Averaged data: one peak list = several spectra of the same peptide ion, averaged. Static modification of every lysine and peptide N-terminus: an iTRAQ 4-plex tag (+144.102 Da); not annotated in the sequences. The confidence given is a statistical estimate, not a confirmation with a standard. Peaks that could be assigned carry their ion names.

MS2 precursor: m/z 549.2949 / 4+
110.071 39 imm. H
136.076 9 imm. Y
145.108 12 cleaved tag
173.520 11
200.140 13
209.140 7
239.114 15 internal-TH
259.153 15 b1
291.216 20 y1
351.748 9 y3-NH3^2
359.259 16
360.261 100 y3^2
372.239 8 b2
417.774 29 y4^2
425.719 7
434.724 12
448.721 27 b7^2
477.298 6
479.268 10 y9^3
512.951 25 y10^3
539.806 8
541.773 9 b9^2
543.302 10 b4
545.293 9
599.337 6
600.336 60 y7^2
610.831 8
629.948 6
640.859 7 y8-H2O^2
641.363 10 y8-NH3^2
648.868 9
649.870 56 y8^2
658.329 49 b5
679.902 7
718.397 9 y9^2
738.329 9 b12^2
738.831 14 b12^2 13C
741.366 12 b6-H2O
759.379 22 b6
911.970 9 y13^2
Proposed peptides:
1. NIGNDTHVSYDDKRK, 99%
Modified residues: only the fixed ones
Intensity explained: 82%
Backbone bonds with an ion: 11 of 14
Residues whose order the peaks leave open: G3-N4, Y10-D11, K13-R14

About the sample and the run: Sample species: Plasmodium falciparum. Acquired with HCD fragmentation.